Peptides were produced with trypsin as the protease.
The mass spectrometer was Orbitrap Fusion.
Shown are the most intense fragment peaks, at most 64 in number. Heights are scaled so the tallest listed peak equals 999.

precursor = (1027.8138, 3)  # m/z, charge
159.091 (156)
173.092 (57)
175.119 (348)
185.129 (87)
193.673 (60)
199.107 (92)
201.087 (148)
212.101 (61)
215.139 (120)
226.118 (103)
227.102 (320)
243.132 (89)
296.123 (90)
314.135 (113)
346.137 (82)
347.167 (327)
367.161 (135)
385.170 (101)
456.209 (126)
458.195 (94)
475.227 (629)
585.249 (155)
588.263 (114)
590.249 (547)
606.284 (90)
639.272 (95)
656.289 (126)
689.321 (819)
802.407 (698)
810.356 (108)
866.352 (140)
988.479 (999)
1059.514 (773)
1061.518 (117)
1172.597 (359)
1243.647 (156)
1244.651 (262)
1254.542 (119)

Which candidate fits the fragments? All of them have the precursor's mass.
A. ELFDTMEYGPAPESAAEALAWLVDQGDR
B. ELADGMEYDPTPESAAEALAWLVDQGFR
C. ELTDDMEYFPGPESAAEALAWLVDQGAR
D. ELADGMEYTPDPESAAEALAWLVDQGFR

A, peptide ELFDTMEYGPAPESAAEALAWLVDQGDR.

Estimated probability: 99%
Peaks accounted for:
y8: 988.479
y6: 689.321
y9: 1059.514
y7: 802.407
y4: 475.227
y5: 590.249
y10: 1172.597
y1: 175.119
y3: 347.167
PE internal: 227.102
imm. W: 159.091
y11: 1243.647
PESAAE internal: 585.249
AE internal: 201.087
b7: 866.352
PESAA internal: 456.209
a2: 215.139
b11: 1254.542
b5-H2O: 588.263
PES internal: 314.135
GPA internal: 226.118
APES internal: 385.170
y4-NH3: 458.195
PE-CO internal: 199.107
PES-H2O internal: 296.123
b5: 606.284
b2: 243.132
AL internal: 185.129
AE-CO internal: 173.092